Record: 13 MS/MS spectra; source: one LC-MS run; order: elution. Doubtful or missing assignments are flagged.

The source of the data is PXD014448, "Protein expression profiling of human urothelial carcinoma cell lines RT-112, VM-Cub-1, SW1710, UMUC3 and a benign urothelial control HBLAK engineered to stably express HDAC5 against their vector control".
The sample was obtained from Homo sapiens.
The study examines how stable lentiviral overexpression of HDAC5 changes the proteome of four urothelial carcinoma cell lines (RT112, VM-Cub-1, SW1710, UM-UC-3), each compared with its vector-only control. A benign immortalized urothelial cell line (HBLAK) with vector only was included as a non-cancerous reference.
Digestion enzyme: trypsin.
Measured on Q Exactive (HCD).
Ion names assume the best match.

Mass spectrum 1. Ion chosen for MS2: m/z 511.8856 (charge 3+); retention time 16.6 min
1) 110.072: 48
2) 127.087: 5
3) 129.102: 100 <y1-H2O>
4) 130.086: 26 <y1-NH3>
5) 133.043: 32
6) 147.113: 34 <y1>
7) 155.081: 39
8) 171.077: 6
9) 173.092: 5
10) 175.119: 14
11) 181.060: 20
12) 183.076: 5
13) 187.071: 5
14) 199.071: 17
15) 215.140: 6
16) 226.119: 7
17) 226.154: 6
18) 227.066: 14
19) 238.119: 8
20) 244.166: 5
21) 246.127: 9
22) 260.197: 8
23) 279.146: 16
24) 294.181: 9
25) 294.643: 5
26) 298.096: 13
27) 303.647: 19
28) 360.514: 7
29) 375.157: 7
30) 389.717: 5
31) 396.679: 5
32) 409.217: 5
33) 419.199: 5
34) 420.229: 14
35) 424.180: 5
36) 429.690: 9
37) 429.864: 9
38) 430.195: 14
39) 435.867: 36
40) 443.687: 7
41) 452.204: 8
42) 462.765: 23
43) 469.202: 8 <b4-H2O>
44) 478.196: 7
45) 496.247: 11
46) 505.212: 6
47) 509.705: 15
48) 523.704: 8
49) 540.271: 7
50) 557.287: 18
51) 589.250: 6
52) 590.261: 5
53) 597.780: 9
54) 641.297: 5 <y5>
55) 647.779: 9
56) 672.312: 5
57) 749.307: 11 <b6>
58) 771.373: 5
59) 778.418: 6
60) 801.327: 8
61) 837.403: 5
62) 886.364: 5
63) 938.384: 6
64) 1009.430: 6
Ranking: {"(+57.02)-LSNDMMGSYAEMK": "speculative", "LSNDMM(+57.02)GSYAEMK": "speculative", "LSNDM(+57.02)MGSYAEMK": "speculative"}
Measured neutral mass: 1532.635 Da

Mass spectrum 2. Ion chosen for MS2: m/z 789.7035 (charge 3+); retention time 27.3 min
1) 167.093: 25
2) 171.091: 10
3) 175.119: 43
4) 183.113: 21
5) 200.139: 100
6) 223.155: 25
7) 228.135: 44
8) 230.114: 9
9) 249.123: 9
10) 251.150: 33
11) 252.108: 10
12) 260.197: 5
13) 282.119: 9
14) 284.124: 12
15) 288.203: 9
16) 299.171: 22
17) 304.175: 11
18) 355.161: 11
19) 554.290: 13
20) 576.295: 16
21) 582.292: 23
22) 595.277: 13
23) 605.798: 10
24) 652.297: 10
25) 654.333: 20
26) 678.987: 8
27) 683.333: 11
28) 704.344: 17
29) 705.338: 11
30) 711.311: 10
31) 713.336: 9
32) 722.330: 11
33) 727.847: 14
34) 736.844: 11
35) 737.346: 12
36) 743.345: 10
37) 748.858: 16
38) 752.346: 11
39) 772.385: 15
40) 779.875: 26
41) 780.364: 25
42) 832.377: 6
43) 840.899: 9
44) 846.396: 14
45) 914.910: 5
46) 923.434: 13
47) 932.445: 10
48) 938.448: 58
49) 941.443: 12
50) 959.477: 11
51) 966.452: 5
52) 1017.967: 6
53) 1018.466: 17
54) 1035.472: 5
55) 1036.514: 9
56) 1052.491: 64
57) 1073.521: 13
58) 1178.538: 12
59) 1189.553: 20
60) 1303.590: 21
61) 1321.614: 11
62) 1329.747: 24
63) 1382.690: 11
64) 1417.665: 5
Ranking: unknown
Measured neutral mass: 2366.089 Da

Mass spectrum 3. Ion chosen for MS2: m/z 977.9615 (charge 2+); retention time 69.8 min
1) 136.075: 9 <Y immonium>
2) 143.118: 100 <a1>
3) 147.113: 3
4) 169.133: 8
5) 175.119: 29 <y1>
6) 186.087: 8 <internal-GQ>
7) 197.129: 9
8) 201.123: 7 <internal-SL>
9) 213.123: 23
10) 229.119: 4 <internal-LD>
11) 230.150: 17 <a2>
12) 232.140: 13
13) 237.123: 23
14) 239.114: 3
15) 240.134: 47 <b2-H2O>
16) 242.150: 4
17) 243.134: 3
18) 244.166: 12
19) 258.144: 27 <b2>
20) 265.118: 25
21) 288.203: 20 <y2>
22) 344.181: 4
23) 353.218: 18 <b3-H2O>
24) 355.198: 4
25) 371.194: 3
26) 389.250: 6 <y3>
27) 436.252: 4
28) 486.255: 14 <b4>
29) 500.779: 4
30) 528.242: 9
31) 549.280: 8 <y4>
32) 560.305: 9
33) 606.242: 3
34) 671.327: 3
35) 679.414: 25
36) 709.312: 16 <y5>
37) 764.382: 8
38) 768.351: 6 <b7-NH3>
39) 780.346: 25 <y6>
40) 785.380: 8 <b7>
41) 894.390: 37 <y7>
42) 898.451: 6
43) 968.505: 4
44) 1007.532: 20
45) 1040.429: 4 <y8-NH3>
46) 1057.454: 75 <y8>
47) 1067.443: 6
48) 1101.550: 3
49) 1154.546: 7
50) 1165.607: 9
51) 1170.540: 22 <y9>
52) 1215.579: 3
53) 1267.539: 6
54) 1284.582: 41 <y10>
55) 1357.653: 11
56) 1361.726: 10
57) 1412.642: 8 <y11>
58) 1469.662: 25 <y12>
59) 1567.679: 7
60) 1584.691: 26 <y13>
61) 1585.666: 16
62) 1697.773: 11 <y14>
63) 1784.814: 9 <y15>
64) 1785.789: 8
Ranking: {"(+57.02)-LSLDGQNIYNAC(+57.02)C(+57.02)TLR": "good"}
Modified residues: carbamidomethylation on the N-terminus, carbamidomethylation on C12 and carbamidomethylation on C13
Monoisotopic mass: 1953.9037 Da
Protein: Polypyrimidine tract-binding protein 1 (PTBP1, P26599)
Organism: Homo sapiens
Measured neutral mass: 1953.908 Da
Stretches of unproven order: none

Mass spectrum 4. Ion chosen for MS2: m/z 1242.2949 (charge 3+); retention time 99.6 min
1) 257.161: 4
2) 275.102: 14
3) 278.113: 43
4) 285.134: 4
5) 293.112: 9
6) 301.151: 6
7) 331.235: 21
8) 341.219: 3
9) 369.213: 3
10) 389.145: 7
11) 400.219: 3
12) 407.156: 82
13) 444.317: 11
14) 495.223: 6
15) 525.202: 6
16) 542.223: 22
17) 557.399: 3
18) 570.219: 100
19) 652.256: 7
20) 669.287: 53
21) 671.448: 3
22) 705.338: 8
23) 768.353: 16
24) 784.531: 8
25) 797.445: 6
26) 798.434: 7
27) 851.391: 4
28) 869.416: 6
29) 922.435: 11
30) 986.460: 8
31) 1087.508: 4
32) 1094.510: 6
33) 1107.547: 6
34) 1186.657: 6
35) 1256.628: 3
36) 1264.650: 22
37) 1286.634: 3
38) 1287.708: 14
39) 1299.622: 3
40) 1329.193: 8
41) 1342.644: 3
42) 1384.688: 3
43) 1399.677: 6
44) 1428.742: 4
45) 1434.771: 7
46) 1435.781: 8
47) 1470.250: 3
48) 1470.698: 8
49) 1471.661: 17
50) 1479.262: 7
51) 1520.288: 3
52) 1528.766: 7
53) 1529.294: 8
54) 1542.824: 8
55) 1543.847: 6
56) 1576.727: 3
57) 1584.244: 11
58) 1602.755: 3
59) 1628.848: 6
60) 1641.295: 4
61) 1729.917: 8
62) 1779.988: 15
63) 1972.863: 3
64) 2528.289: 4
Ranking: no reliable match
Measured neutral mass: 3723.863 Da

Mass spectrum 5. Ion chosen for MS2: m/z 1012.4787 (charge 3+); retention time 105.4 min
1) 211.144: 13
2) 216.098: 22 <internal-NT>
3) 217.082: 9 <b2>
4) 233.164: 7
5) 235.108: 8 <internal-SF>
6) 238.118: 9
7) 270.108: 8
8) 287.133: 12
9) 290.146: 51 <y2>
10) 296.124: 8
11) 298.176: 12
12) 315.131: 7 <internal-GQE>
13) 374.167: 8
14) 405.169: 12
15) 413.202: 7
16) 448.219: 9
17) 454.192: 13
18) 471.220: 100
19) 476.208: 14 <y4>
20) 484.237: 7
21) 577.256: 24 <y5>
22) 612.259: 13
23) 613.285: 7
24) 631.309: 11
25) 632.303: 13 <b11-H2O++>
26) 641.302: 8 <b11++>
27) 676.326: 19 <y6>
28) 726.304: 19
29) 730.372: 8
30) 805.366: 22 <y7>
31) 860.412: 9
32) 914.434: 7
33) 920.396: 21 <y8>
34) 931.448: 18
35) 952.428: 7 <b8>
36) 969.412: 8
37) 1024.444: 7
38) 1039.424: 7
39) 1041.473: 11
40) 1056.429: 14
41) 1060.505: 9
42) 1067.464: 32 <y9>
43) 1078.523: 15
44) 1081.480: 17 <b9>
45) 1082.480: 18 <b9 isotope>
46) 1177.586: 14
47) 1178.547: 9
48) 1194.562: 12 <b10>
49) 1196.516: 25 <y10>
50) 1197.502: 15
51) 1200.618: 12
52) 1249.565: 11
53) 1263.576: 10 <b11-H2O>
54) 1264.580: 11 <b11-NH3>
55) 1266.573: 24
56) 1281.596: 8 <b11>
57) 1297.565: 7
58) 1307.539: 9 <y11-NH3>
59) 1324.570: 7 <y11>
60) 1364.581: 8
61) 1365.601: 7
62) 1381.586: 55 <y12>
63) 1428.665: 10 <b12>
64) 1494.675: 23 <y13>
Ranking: {"SESTFK(+57.02)NTEISFILGQEFDEVTADDR": "tentative", "(+57.02)-SESTFKNTEISFILGQEFDEVTADDR": "speculative"}
Measured neutral mass: 3034.414 Da

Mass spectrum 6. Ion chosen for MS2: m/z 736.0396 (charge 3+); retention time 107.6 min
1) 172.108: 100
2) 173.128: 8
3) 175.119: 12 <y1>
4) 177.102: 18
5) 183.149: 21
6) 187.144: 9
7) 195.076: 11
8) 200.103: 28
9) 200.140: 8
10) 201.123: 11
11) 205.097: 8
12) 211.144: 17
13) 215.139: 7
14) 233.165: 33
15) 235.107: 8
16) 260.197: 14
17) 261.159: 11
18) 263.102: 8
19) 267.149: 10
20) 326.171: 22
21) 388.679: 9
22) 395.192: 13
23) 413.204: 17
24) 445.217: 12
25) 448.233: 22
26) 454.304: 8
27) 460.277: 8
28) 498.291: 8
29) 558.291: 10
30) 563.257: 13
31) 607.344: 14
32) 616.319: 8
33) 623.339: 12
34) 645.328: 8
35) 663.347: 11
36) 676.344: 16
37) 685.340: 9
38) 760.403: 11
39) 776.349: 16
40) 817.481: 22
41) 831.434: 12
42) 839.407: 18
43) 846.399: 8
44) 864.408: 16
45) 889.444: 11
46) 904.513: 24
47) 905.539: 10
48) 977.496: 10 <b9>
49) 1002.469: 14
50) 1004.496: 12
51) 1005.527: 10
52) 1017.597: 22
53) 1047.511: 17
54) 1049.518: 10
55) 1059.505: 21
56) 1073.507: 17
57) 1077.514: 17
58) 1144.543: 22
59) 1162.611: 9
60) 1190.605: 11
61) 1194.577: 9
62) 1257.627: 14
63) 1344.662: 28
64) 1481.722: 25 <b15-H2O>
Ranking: {"M(+15.99)SIFVVGINPEGPAAADGRMR with an M+2 precursor": "speculative", "MSIFVVGINPEGPAAADGRM(+15.99)R with an M+2 precursor": "speculative"}
Measured neutral mass: 2205.097 Da (M+2 peak)

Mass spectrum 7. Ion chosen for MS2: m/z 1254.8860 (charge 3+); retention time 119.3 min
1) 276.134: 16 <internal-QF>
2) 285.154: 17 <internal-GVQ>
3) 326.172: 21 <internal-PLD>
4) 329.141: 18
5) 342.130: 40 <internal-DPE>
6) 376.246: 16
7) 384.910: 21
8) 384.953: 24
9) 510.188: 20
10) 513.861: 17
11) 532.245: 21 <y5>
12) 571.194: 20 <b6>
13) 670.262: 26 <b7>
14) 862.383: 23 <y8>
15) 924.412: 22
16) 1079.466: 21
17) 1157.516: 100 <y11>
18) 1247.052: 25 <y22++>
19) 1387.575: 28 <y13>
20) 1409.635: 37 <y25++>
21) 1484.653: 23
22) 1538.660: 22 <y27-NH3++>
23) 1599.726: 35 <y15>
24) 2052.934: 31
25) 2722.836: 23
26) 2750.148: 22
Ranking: {"GDPEDGVQFPLDYN(+0.98)YSAFFLVDDGTHGC(+57.02)LGGENR": "good"}
Modified residues: deamidation on N14 and carbamidomethylation on C28
Monoisotopic mass: 3761.6216 Da
Protein: Transient receptor potential cation channel subfamily M member 4 (TRPM4, Q8TD43)
Organism: Homo sapiens
Measured neutral mass: 3761.636 Da
Stretches of unproven order: G1-G6, Q8-F9, P10-D12, Y13-F19, L20-V21, G24-H26, G27-L29, G30-R34

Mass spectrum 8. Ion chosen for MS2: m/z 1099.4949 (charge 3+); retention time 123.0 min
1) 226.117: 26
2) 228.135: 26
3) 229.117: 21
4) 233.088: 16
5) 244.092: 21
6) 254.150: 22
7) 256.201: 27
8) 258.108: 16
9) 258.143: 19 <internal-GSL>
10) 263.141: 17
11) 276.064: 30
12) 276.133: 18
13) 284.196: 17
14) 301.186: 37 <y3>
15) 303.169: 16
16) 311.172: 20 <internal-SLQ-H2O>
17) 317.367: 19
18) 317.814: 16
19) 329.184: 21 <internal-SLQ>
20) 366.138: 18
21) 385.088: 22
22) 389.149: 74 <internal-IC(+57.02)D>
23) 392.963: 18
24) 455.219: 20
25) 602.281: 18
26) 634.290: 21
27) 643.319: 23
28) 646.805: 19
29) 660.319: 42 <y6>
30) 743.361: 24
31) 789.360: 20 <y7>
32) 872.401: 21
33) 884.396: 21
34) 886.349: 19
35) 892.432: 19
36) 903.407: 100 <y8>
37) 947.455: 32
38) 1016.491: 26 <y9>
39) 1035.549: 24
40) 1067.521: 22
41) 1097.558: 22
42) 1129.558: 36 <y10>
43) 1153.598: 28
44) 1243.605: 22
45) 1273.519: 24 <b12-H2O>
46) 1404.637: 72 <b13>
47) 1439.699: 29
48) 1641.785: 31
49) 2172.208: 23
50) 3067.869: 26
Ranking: {"ATDGSLQSEDWTLNMEIC(+57.02)DIINETEEGPK with an M+1 precursor": "good"}
Modified residues: carbamidomethylation on C18
Monoisotopic mass: 3294.4544 Da
Protein: TOM1-like protein 2 (TOM1L2, Q6ZVM7)
Organism: Homo sapiens
Measured neutral mass: 3295.463 Da (M+1 peak)
Stretches of unproven order: A1-L13, N14-D19, T24-E26, G27-K29

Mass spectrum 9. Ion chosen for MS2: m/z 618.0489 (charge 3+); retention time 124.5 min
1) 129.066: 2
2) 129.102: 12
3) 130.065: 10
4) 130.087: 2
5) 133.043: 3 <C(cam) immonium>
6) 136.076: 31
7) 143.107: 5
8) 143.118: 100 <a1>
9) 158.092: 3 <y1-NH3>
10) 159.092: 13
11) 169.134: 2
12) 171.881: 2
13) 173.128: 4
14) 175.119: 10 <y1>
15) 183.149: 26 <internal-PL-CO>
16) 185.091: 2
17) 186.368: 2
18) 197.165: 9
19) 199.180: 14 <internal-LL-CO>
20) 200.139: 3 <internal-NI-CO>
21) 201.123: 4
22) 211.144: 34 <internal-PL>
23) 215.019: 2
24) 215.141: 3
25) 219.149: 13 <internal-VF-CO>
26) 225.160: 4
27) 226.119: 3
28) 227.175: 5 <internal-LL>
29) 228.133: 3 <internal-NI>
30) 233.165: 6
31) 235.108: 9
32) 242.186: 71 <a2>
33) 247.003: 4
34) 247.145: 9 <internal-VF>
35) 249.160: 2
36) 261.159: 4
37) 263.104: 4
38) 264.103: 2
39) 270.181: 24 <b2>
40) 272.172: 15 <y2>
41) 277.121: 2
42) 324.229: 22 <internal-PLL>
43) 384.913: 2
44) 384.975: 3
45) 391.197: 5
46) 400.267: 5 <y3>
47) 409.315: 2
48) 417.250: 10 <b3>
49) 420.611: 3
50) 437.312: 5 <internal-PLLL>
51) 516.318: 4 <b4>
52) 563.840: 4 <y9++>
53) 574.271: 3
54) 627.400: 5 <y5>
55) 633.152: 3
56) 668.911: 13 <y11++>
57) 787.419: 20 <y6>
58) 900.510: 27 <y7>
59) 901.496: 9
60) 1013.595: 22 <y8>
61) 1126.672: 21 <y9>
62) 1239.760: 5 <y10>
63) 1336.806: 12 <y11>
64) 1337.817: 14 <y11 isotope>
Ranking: {"(+57.02)-LVFVPLLLLC(+57.02)NIKPR": "fair"}
Measured neutral mass: 1851.125 Da

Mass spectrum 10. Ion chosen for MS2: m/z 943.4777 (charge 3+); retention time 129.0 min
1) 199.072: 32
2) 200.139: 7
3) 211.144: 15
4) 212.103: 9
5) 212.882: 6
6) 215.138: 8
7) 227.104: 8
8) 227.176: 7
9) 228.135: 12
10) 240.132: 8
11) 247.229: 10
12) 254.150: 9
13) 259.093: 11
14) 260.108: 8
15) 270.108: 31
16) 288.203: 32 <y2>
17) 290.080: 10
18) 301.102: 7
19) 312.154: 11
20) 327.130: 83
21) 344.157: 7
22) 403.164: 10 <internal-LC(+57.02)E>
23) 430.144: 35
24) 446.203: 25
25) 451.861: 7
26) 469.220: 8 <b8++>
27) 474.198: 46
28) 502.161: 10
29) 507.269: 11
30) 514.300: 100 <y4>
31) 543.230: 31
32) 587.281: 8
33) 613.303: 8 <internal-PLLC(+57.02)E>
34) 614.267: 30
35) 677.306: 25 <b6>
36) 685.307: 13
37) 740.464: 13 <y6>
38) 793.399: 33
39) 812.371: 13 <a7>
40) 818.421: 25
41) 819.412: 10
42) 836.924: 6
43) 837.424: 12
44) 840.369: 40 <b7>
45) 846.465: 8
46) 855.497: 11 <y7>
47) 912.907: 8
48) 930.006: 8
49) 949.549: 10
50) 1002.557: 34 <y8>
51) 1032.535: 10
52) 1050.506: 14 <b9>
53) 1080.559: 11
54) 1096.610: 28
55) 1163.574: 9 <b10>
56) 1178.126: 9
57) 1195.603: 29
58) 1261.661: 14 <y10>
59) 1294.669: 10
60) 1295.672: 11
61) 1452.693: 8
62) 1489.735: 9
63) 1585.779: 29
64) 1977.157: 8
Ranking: {"AHASFYYPLLC(+57.02)EIMQFDLIPELR with an M+2 precursor": "firm"}
Modified residues: carbamidomethylation on C11
Monoisotopic mass: 2825.3921 Da
Protein: Brefeldin A-inhibited guanine nucleotide-exchange protein 1 (ARFGEF1, Q9Y6D6)
Organism: Homo sapiens
Measured neutral mass: 2827.411 Da (M+2 peak)
Stretches of unproven order: A1-Y6, C11-I13, M14-Q15, P20-E21, L22-R23

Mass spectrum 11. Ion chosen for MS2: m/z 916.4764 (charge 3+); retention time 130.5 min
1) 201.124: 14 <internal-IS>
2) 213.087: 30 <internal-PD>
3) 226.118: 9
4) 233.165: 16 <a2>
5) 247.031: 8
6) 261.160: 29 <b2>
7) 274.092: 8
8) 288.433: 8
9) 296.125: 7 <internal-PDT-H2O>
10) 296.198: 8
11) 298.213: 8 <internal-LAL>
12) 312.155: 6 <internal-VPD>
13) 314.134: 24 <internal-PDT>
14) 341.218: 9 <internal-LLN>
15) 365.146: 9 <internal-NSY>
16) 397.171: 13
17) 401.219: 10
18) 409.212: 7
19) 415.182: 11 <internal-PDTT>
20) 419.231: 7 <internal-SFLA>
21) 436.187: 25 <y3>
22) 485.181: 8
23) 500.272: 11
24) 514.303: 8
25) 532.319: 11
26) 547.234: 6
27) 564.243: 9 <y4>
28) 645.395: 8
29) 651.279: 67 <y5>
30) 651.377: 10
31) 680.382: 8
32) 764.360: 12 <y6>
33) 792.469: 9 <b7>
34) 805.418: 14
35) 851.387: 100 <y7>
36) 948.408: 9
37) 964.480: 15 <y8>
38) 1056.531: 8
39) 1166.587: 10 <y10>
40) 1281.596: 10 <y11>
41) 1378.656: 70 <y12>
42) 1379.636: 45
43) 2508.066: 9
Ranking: {"LFSFLALLNSYVPDTTISLSQC(+57.02)EK with an M+1 precursor": "good"}
Modified residues: carbamidomethylation on C22
Monoisotopic mass: 2745.3935 Da
Protein: Sterile alpha motif domain-containing protein 9 (SAMD9, Q5K651)
Organism: Homo sapiens
Measured neutral mass: 2746.407 Da (M+1 peak)
Stretches of unproven order: L1-F2, S3-L7, L8-V12, C22-K24

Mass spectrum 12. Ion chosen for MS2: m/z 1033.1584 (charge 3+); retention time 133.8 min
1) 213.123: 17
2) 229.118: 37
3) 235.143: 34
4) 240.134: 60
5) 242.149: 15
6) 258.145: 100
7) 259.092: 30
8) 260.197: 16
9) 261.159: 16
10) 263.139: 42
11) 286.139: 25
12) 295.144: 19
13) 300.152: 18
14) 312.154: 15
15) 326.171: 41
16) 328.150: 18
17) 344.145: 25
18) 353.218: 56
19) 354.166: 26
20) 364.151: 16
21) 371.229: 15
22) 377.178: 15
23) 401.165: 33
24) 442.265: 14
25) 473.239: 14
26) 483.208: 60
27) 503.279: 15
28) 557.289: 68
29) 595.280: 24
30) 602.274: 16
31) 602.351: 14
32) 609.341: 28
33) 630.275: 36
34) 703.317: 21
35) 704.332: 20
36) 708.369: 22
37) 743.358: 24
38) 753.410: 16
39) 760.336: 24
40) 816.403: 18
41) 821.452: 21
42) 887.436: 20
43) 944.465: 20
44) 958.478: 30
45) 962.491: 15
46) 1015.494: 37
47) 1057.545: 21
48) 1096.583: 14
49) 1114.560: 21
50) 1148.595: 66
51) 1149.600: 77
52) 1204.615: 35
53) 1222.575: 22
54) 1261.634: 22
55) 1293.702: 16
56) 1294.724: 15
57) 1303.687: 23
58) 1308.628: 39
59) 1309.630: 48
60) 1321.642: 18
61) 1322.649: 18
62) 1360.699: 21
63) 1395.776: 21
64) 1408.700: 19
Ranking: unidentified
Measured neutral mass: 3096.453 Da

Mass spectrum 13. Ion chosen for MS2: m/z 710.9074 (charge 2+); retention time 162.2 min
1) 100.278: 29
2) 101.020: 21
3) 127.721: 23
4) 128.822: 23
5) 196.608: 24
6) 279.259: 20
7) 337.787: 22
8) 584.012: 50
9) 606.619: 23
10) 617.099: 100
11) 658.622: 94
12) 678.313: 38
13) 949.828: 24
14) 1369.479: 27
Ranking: not identified
Measured neutral mass: 1419.800 Da